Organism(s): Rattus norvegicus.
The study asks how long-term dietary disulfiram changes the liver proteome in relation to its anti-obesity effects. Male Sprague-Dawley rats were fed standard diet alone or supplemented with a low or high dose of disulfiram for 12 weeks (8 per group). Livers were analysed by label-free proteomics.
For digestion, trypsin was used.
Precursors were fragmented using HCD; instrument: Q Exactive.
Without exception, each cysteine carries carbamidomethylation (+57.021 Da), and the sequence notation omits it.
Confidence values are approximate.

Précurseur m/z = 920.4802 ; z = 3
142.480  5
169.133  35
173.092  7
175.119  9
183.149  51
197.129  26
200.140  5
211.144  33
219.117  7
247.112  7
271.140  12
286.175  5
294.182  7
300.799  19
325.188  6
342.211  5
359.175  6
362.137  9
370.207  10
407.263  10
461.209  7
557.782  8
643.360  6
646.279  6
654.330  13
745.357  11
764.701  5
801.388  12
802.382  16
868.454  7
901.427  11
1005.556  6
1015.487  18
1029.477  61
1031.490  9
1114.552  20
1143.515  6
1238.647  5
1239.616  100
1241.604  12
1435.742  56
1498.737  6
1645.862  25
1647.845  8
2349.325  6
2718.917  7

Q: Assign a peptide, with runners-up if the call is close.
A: M[+15.9949]VDVGQVGVNVPIPVPLPMFSFTGSR
Match confidence: confident, 99%
Other possibilities: n/a

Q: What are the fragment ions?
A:
m/z 1239.616: y11
m/z 1029.477: y9
m/z 1435.742: y13
m/z 183.149: internal PI-CO
m/z 169.133: internal VP-CO
m/z 211.144: internal PI
m/z 197.129: internal VP
m/z 1645.862: y15
m/z 1114.552: b11
m/z 1015.487: b10
m/z 802.382: b8
m/z 654.330: y6
m/z 801.388: y7
m/z 271.140: internal GVN
m/z 901.427: b9
m/z 745.357: b7
m/z 370.207: internal VGVN
m/z 407.263: internal VPIP
m/z 362.137: b3
m/z 175.119: y1
m/z 247.112: b2
m/z 219.117: a2
m/z 461.209: b4
m/z 294.182: internal PVP
m/z 646.279: b6

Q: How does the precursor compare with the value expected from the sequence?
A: Theoretical m/z 920.4802; mass error +0.1 ppm.

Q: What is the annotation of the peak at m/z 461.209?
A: m/z 461.209 = b4; the first 4 residues (MVDV), charge 1+.

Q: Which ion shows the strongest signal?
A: At m/z 1239.616: y11, corresponding to the last 11 residues (PLPMFSFTGSR), charge 1+.